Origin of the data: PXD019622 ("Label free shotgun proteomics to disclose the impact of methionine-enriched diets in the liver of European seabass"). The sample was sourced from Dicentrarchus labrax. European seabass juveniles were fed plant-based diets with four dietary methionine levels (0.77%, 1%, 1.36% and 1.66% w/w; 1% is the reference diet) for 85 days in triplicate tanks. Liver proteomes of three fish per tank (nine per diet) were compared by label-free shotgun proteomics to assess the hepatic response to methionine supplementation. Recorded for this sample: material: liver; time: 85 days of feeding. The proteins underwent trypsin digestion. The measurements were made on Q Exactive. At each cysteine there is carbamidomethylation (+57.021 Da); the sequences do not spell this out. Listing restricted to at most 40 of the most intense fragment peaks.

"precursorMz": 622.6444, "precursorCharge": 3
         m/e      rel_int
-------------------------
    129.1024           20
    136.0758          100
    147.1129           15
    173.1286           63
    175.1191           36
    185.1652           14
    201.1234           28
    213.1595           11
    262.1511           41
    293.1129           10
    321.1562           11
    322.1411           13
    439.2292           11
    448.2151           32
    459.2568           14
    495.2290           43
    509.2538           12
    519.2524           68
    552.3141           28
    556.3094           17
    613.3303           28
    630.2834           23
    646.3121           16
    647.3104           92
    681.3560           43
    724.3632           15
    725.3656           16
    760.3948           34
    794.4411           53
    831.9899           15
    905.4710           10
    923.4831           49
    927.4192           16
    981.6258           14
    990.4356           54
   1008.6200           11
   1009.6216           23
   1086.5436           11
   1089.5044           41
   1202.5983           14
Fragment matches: 175.1191 y1; 262.1511 y2; 448.2151 y4; 519.2524 y5; 647.3104 y6; 760.3948 y7; 1202.5983 y11; 630.2834 y6-NH3; 509.2538 b5-H2O; 646.3121 b6-H2O; 990.4356 b9-NH3; 495.2290 b9-H2O++; 1089.5044 b10-NH3; 185.1652 int VI-CO; 213.1595 int VI
Rank 1: QPGMLHVEDVIQAGESR (0.90)
PTMs: none | Formula: C78H128N24O27S | Mass error: +0.7 ppm | Backbone bonds with an ion: 7 of 16 | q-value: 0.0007 | Taxon: Dicentrarchus labrax | Precursor neutral mass: 1864.911 Da
Probable co-eluting peptide: TVLQRPLSLIQGPPGTGK, charge 3, m/z 621.37; its peaks: 147.1129 y1; 201.1234 b2; 459.2568 y5; 556.3094 y6; 613.3303 y7; 1008.6200 b9